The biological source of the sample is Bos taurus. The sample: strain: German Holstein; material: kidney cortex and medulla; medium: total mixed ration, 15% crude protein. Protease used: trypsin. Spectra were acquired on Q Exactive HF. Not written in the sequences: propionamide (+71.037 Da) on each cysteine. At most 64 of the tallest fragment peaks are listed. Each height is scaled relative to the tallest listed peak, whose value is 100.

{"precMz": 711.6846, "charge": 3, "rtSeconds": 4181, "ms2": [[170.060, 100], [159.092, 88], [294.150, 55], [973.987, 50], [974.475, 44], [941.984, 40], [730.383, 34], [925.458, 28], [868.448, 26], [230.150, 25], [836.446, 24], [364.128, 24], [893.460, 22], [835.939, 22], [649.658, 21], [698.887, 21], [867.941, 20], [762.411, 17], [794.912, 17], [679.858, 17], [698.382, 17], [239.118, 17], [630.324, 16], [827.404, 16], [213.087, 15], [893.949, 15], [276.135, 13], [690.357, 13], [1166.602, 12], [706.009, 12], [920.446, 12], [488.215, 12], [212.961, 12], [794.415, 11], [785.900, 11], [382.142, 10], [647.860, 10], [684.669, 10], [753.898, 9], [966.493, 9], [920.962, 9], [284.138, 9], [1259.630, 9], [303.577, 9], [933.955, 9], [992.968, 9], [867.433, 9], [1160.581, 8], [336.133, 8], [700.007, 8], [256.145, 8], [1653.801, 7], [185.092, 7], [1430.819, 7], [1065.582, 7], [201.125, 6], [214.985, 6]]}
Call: WPDFQTVVIRPQEQDM[+15.9949]K [99%]
Error: -1.9 ppm
Backbone bonds with an ion: 9 of 16
Neutral mass: 2132.032 Da
Order not shown by the fragments: I9-D15, M16-K17
Ions assigned:
imm(W): 159.092
y2-CH4SO: 230.150
a2: 256.145
y2-H2O: 276.135
b2: 284.138
y2: 294.150
int. PDFQ: 488.215
y10++: 630.324
y11-CH4SO++: 647.860
y16+++: 649.658
y11++: 679.858
prec-CH4SO+++: 690.357
y12-CH4SO++: 698.382
y12-CH4SO++ iso1: 698.887
prec-NH3+++: 706.009
y12++: 730.383
y13-CH4SO++: 762.411
y13-NH3++: 785.900
y13++: 794.415
y13++ iso1: 794.912
y14++: 867.941
y14++ iso1: 868.448
y15-CH4SO++: 893.460
b15++: 920.446
y15++: 925.458
y16-CH4SO++: 941.984
y16++: 973.987
y9: 1160.581
y10: 1259.630